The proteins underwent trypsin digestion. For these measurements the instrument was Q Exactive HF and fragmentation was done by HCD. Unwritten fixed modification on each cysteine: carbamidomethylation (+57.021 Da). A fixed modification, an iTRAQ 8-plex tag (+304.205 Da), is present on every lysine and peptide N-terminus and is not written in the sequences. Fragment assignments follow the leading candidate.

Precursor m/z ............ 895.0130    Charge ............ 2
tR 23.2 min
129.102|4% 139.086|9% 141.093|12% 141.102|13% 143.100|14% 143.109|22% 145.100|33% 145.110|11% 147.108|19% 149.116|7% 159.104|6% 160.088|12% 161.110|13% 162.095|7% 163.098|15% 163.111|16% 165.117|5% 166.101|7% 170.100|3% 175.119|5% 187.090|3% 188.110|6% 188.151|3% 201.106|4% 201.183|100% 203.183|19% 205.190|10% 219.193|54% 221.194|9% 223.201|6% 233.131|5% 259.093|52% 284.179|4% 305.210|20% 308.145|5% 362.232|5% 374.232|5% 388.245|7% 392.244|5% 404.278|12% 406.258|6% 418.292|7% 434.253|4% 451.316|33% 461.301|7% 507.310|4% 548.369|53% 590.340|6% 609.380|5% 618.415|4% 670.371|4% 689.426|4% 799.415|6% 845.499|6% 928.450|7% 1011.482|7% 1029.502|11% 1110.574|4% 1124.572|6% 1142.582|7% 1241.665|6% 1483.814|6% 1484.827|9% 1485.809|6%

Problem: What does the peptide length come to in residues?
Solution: Length: 10 residues.

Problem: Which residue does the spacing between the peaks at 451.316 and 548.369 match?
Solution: The spacing of 97.053 matches proline (P), whose residue mass is 97.053.

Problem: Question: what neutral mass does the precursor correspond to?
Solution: The neutral mass is 1788.011 Da, from (m/z − 1.00728) × 2.

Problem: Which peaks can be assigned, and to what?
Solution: {"451.316": "y1 +K", "548.369": "y2 +P", "406.258": "b1 +T", "507.310": "b2 +T", "670.371": "b3 +Y", "799.415": "b4 +Q[+0.9840]", "928.450": "b5 +E", "1029.502": "b6 +T", "1142.582": "b7 +I", "1241.665": "b8 +V", "1011.482": "b6-H2O", "1124.572": "b7-H2O", "305.210": "cleaved tag"}

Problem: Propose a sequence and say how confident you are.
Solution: TTYQ[+0.9840]ETIVPK - 99%

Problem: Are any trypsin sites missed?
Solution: The peptide contains none.

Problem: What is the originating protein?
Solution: Large ribosomal subunit protein uL5 (rplE, B0JHZ1), residues 7 to 16.

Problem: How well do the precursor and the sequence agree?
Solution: The error is -0.9 ppm relative to the theoretical m/z of 895.0138.

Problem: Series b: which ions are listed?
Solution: b1, b2, b3, b4, b5, b6, b7 and b8.